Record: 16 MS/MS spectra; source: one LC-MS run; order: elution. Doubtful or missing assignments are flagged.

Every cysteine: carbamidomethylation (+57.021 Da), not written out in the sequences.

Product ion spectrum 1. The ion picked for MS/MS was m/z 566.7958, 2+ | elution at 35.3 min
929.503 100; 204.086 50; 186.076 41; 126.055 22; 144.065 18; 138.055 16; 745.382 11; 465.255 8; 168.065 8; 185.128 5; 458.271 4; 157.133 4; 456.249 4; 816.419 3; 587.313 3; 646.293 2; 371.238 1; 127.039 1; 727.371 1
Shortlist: {"LAGTESPVR with O-linked sugar of composition HexNAc1 (+203.079 Da); the site is not settled": "very likely, 90%"}
Annotation: ox HexNAc fragment at 138.06 | ox HexNAc fragment at 144.07 | a2 at 157.13 | ox HexNAc-2H2O at 168.07 | b2 at 185.13 | ox HexNAc-H2O at 186.08 | ox HexNAc at 204.09 | y3 at 371.24 | y4 at 458.27 | Y0++ at 465.26 | y5 at 587.31 | y7-H2O at 727.37 | y7 at 745.38 | y8 at 816.42 | Y0 at 929.50

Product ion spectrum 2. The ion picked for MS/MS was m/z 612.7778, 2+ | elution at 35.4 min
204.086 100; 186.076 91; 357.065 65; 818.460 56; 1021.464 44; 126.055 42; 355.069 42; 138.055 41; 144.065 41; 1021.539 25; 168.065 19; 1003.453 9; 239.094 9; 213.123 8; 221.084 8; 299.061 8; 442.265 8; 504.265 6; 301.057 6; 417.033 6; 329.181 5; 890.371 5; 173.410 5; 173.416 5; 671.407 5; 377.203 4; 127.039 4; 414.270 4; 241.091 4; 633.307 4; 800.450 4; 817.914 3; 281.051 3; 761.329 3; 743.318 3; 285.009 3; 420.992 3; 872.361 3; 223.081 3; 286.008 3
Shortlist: {"ESTAEKDEL with O-linked sugar of composition HexNAc1 (+203.079 Da); the site is not settled": "very likely, 90%"}
Annotation: ox HexNAc fragment at 138.06 | ox HexNAc fragment at 144.07 | ox HexNAc-2H2O at 168.07 | ox HexNAc-H2O at 186.08 | ox HexNAc at 204.09 | internal AEK at 329.18 | y4 at 504.27 | y5 at 633.31 | b7-H2O at 743.32 | b7 at 761.33 | b8-H2O at 872.36 | b8 at 890.37 | Y0 at 1021.46

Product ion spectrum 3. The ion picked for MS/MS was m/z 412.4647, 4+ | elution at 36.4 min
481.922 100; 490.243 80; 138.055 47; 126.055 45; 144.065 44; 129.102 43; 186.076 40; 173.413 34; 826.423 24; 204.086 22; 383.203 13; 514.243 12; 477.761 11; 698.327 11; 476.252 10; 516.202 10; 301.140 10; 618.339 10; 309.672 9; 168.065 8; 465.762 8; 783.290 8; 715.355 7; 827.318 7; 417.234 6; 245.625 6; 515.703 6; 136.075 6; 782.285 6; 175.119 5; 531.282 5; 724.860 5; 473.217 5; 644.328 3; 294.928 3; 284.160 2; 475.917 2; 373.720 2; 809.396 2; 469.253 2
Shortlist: {"RPEMPSKKPMSR plus O-linked sugar of composition HexNAc1 (+203.079 Da), site not determined": "very likely, 90%"}
Annotation: ox HexNAc fragment at 138.06 | ox HexNAc fragment at 144.07 | ox HexNAc-2H2O at 168.07 | y1 at 175.12 | ox HexNAc-H2O at 186.08 | ox HexNAc at 204.09 | y4++ at 245.63 | y5++ at 309.67 | y6++ at 373.72 | b3 at 383.20 | y7++ at 417.23 | y8++ at 465.76 | b8-NH3++ at 469.25 | y4-NH3 at 473.22 | b8++ at 477.76 | Y0+++ at 481.92 | y4 at 490.24 | b4 at 514.24 | y9++ at 531.28 | y5 at 618.34 | y11++ at 644.33 | b6 at 698.33 | b7-NH3 at 809.40 | b7 at 826.42

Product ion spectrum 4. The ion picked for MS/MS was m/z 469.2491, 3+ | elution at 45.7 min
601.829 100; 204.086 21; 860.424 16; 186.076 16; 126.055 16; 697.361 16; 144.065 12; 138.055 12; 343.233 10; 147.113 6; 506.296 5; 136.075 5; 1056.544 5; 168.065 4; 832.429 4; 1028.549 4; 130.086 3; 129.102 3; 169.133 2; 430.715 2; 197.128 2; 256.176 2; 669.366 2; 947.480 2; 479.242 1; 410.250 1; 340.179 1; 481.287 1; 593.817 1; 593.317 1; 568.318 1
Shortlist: {"RVPGAS[+203.0794]EYPVK": "very likely, 90%"}
Mods: O-linked sugar of composition HexNAc1 on S6; Backbone bonds with an ion: 8 of 10
Annotation: y1-H2O at 129.10 | y1-NH3 at 130.09 | Y immonium at 136.08 | ox HexNAc fragment at 138.06 | ox HexNAc fragment at 144.07 | y1 at 147.11 | ox HexNAc-2H2O at 168.07 | internal VP-CO at 169.13 | ox HexNAc-H2O at 186.08 | internal VP at 197.13 | ox HexNAc at 204.09 | b2 at 256.18 | b7-H2O++ at 340.18 | y3 at 343.23 | b4 at 410.25 | b8++ at 430.72 | b9++ at 479.24 | b5 at 481.29 | y4 at 506.30 | b6 at 568.32 | Y0++ at 601.83 | a7 at 669.37 | b7 at 697.36 | a8 at 832.43 | b8 at 860.42 | y9 at 947.48 | a10 at 1028.55 | b10 at 1056.54

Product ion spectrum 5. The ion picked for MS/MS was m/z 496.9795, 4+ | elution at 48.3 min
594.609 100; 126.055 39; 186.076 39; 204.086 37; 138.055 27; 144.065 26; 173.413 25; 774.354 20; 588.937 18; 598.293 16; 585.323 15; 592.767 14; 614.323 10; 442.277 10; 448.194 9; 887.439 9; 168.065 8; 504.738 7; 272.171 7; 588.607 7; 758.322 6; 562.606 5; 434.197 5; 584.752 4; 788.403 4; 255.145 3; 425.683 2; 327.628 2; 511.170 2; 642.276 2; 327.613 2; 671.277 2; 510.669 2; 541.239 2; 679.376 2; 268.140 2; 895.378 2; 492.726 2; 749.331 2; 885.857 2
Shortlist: {"QRPT[+203.0794]DCHLCGDAVPR": "very likely, 90%"}
Mods: O-linked sugar of composition HexNAc1 on T4; Backbone bonds with an ion: 8 of 14
Annotation: ox HexNAc fragment at 138.06 | ox HexNAc fragment at 144.07 | ox HexNAc-2H2O at 168.07 | ox HexNAc-H2O at 186.08 | ox HexNAc at 204.09 | y2-NH3 at 255.15 | b2-NH3 at 268.14 | y2 at 272.17 | y4 at 442.28 | b7++ at 448.19 | b8++ at 504.74 | b9++ at 584.75 | y10++ at 592.77 | Y0+++ at 594.61 | b5 at 598.29 | y6 at 614.32 | y13++ at 749.33 | b6 at 758.32 | y7 at 774.35 | y8 at 887.44 | b7 at 895.38

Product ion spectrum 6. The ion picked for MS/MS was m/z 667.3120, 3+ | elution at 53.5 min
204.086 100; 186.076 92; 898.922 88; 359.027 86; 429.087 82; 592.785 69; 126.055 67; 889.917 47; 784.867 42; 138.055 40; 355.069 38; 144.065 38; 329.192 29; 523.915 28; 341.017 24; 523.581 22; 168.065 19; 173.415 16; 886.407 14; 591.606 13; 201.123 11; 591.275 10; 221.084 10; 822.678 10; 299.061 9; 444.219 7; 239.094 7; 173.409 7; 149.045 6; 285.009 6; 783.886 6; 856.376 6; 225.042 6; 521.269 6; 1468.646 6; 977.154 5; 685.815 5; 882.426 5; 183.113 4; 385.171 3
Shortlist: no confident match

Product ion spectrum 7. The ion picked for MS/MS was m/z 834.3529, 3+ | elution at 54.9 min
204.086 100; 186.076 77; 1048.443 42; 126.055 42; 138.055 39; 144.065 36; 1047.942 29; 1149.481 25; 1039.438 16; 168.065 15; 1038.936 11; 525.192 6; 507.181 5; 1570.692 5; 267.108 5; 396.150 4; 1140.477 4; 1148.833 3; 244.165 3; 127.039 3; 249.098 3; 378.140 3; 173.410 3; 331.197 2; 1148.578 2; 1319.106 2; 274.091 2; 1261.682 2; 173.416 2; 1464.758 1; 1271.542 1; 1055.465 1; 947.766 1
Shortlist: {"EHEEPTTSEMAEETYSPK with O-linked sugar of composition HexNAc2 (+406.159 Da); the site is not settled": "very likely, 90%"}
Annotation: ox HexNAc fragment at 138.06 | ox HexNAc fragment at 144.07 | ox HexNAc-2H2O at 168.07 | ox HexNAc-H2O at 186.08 | ox HexNAc at 204.09 | y2 at 244.17 | b2-H2O at 249.10 | b2 at 267.11 | y3 at 331.20 | b3-H2O at 378.14 | b3 at 396.15 | b4-H2O at 507.18 | b4 at 525.19 | Y0++ at 1047.94 | Y0++ 13C at 1048.44 | y9 at 1055.47 | Y1++ at 1149.48 | y11 at 1271.54 | y14 at 1570.69

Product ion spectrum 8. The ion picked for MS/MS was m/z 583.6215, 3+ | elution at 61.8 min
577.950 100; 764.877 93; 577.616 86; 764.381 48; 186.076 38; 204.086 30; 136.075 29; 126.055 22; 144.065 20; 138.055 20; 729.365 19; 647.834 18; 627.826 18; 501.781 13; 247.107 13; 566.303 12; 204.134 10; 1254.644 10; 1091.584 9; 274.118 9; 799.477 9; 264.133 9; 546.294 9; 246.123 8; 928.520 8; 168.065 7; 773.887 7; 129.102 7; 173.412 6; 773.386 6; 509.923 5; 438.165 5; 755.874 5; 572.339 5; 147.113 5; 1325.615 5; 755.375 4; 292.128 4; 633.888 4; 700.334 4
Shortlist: {"QYYYEARPS[+203.0794]AIGK": "very likely, 90%"}
Mods: O-linked sugar of composition HexNAc1 on S9; Backbone bonds with an ion: 7 of 12
Annotation: y1-H2O at 129.10 | Y immonium at 136.08 | ox HexNAc fragment at 138.06 | ox HexNAc fragment at 144.07 | y1 at 147.11 | ox HexNAc-2H2O at 168.07 | ox HexNAc-H2O at 186.08 | ox HexNAc at 204.09 | y2 at 204.13 | a2 at 264.13 | b2-H2O at 274.12 | b2 at 292.13 | b3-NH3 at 438.17 | y10++ at 546.29 | y6 at 572.34 | y11++ at 627.83 | b12++ at 700.33 | Y0++ at 773.39 | Y0++ 13C at 773.89 | y8 at 799.48 | y9 at 928.52 | y10 at 1091.58 | y11 at 1254.64 | b11-NH3 at 1325.62

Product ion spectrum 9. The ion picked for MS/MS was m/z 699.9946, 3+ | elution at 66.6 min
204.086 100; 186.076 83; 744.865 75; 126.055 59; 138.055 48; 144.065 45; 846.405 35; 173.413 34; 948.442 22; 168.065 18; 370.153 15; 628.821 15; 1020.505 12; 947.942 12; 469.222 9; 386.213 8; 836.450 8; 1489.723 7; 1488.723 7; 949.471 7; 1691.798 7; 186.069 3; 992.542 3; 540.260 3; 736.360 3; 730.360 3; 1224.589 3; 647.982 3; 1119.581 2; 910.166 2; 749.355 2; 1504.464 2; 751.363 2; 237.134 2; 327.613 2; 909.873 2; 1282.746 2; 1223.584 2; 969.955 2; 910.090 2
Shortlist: {"TMHVATVFTDGGPR + O-linked sugar of composition HexNAc3 (+609.238 Da) (site open)": "very likely, 90%"}
Annotation: ox HexNAc fragment at 138.06 | ox HexNAc fragment at 144.07 | ox HexNAc-2H2O at 168.07 | ox HexNAc-H2O at 186.08 | ox HexNAc at 204.09 | internal HV at 237.13 | b3 at 370.15 | y4 at 386.21 | b4 at 469.22 | b5 at 540.26 | y12++ at 628.82 | Y0++ at 744.87 | y7 at 749.36 | Y1++ at 846.41 | y9 at 949.47 | y10 at 1020.51 | y11 at 1119.58 | Y0 at 1488.72 | Y0 13C at 1489.72 | Y1 at 1691.80

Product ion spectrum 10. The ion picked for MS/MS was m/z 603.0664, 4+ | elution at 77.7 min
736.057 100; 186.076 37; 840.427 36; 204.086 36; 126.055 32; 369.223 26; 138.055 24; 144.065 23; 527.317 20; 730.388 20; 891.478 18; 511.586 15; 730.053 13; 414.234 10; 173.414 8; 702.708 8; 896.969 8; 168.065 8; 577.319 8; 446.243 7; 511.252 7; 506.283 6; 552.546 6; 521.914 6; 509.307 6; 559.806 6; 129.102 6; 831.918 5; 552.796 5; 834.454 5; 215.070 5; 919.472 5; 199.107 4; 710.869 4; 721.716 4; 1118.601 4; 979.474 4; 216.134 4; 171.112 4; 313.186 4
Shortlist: {"TPSKIPYSDVNIGTGVAHPPR + O-linked sugar of composition HexNAc1 (+203.079 Da) (site open)": "very likely, 90%"}
Annotation: ox HexNAc fragment at 138.06 | ox HexNAc fragment at 144.07 | ox HexNAc-2H2O at 168.07 | a2 at 171.11 | ox HexNAc-H2O at 186.08 | b2 at 199.11 | ox HexNAc at 204.09 | internal SK at 216.13 | internal PSK at 313.19 | y3 at 369.22 | b4 at 414.23 | y9++ at 446.24 | y4 at 506.28 | b5-H2O at 509.31 | b5 at 527.32 | y11++ at 559.81 | y5 at 577.32 | Y0+++ at 736.06 | y16-NH3++ at 831.92 | y8 at 834.45 | y16++ at 840.43 | y9 at 891.48 | y17++ at 896.97 | b18++ at 919.47 | y11 at 1118.60

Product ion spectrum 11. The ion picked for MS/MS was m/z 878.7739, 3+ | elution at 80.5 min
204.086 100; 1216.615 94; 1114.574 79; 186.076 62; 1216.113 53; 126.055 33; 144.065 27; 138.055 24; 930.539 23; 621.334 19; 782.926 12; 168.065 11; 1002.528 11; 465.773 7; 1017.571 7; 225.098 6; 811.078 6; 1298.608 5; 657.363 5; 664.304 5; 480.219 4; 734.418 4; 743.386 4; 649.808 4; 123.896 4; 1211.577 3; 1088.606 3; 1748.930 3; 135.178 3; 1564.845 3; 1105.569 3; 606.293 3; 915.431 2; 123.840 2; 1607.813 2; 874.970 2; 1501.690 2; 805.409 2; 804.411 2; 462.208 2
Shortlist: {"SHPASPSPPGPQASPVLPVSYR and O-linked sugar of composition HexNAc2 (+406.159 Da), position not fixed by the fragments": "very likely, 90%"}
Annotation: ox HexNAc fragment at 138.06 | ox HexNAc fragment at 144.07 | ox HexNAc-2H2O at 168.07 | ox HexNAc-H2O at 186.08 | ox HexNAc at 204.09 | b2 at 225.10 | b5-H2O at 462.21 | y8++ at 465.77 | b5 at 480.22 | b13++ at 606.29 | y5 at 621.33 | b14++ at 649.81 | y12++ at 657.36 | b7 at 664.30 | y6 at 734.42 | Y0+++ at 743.39 | y15++ at 782.93 | b17++ at 804.41 | Y1+++ at 811.08 | y17++ at 874.97 | b10 at 915.43 | y8 at 930.54 | y20++ at 1002.53 | y9 at 1017.57 | y10 at 1088.61 | Y0++ at 1114.57 | b13 at 1211.58 | Y1++ at 1216.11 | Y1++ 13C at 1216.62 | b14 at 1298.61 | y15 at 1564.85 | b17 at 1607.81 | y17 at 1748.93

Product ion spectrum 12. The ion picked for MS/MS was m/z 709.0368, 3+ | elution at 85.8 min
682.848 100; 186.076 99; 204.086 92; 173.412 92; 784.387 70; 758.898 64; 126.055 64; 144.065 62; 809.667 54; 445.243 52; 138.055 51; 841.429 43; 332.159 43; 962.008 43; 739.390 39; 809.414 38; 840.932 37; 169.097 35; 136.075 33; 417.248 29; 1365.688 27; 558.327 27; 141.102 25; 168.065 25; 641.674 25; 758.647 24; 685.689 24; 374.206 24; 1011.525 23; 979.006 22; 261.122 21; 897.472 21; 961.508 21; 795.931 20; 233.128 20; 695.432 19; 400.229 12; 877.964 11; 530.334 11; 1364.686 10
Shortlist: no peptide assigned

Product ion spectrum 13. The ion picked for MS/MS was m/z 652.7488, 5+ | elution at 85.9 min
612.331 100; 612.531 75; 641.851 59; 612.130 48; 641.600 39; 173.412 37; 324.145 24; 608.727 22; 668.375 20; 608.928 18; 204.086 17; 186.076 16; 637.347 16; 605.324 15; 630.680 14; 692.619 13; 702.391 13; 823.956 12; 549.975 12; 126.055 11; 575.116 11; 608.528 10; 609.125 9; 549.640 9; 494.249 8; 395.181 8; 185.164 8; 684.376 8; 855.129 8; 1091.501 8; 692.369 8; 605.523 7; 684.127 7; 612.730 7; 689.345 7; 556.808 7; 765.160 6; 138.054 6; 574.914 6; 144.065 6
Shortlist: unassigned

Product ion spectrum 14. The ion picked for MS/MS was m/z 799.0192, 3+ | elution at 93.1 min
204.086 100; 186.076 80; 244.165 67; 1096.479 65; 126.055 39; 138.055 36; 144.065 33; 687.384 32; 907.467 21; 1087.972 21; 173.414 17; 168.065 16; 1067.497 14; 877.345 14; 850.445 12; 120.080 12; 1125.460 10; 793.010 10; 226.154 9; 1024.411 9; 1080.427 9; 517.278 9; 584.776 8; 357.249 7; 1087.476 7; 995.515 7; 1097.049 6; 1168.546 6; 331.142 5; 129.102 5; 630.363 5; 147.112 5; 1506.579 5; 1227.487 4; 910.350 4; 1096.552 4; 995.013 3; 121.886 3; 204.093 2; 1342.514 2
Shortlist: {"RTCSENEFTCGYGLCIPK with O-linked sugar of composition HexNAc1 (+203.079 Da); the site is not settled": "very likely, 90%"}
Annotation: F immonium at 120.08 | y1-H2O at 129.10 | ox HexNAc fragment at 138.06 | ox HexNAc fragment at 144.07 | y1 at 147.11 | ox HexNAc-2H2O at 168.07 | ox HexNAc-H2O at 186.08 | ox HexNAc at 204.09 | y2-H2O at 226.15 | y2 at 244.17 | internal GLC at 331.14 | y3 at 357.25 | y4 at 517.28 | y10++ at 584.78 | y5 at 630.36 | y6 at 687.38 | y7 at 850.45 | b7 at 877.35 | y8 at 907.47 | b8 at 1024.41 | y9 at 1067.50 | Y0++ at 1096.48 | b9 at 1125.46 | y10 at 1168.55 | b11 at 1342.51

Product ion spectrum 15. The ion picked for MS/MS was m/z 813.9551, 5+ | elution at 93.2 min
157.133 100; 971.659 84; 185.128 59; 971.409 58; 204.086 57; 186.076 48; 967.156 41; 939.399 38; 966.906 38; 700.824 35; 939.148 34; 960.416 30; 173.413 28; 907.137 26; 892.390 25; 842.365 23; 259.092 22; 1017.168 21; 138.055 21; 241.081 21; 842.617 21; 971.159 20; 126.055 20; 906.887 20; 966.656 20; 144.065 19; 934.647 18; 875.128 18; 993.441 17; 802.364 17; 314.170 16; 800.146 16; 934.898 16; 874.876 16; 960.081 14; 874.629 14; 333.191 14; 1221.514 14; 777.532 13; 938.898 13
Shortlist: no peptide assigned

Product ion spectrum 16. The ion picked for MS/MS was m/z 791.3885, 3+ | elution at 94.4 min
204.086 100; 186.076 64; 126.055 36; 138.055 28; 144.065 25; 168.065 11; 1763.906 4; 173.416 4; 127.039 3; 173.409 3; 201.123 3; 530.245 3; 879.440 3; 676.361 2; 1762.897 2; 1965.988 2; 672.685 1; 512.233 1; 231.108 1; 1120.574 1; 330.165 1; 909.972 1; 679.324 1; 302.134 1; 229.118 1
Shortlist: unidentified

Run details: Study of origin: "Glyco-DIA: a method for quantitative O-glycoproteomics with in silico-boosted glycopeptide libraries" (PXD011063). The sample is from Homo sapiens. Method development for quantitative O-glycoproteomics using data-independent acquisition with a spectral library of core1 O-glycopeptides built from cell lines and human serum. Serum digested with trypsin after RapiGest, reduction and alkylation; C18 cleanup; neuraminidase desialylation; Jacalin lectin weak affinity chromatography for T/Tn glycopeptides; high-pH fractionation; Orbitrap Fusion HCD DDA. Sample conditions: material: cells; extract: tryptic digest, VVA lectin enrichment (Tn glycopeptides). The digestion used trypsin. MS/MS on Orbitrap Fusion, fragmentation by HCD.